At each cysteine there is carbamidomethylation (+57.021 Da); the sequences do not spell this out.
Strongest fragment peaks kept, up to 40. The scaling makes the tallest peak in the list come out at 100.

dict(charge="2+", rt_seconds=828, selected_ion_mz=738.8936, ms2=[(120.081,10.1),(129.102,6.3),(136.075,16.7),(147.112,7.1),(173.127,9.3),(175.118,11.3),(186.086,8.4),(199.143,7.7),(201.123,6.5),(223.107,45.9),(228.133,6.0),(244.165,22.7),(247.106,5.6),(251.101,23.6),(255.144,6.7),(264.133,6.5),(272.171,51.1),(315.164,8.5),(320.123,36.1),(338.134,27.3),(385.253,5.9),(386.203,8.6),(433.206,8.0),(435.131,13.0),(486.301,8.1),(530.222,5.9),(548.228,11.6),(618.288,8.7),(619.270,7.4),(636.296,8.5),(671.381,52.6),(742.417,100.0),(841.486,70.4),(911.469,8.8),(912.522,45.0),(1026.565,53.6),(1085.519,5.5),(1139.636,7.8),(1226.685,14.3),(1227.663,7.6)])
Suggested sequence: SYSLNAVAGQTIPR
Estimated probability: 99%
Formula: C64H105N19O21; Calculated monoisotopic mass: 1475.7732 Da; Precursor mass error: -0.4 ppm; Matched intensity: 85%; Bond coverage: 11 of 13; Precursor neutral mass: 1475.773 Da; Residues whose order the peaks leave open: S1-Y2, G9-Q10
Peak identities: 136.08 is imm. Y, 173.13 is int(SL-CO), 175.12 is y1, 186.09 is int(NA), 201.12 is int(SL), 223.11 is a2, 228.13 is int(LN), 251.10 is b2, 255.14 is y2-NH3, 272.17 is y2, 315.16 is int(SLN), 320.12 is b3-H2O, 338.13 is b3, 385.25 is y3, 386.20 is int(SLNA), 433.21 is b4-H2O, 486.30 is y4, 548.23 is b5-NH3, 618.29 is b6-H2O, 619.27 is b6-NH3, 636.30 is b6, 671.38 is y6, 742.42 is y7, 841.49 is y8, 912.52 is y9, 1026.57 is y10, 1226.69 is y12

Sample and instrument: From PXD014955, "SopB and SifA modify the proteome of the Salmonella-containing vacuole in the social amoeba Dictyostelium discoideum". Organisms in this study: Dictyostelium discoideum and Salmonella enterica subsp. enterica serovar Typhimurium str. 14028S. The study asks how the Salmonella Typhimurium effectors SopB and SifA remodel the Salmonella-containing vacuole in the amoeba Dictyostelium discoideum. Fractions enriched in the vacuoles were isolated from amoebae infected with wild-type, sopB or sifA bacteria and analysed by gel-fractionated shotgun proteomics. The sample: fraction: gel slice 1. The enzyme used for digestion was trypsin. MS instrument: Q Exactive | fragmentation: HCD.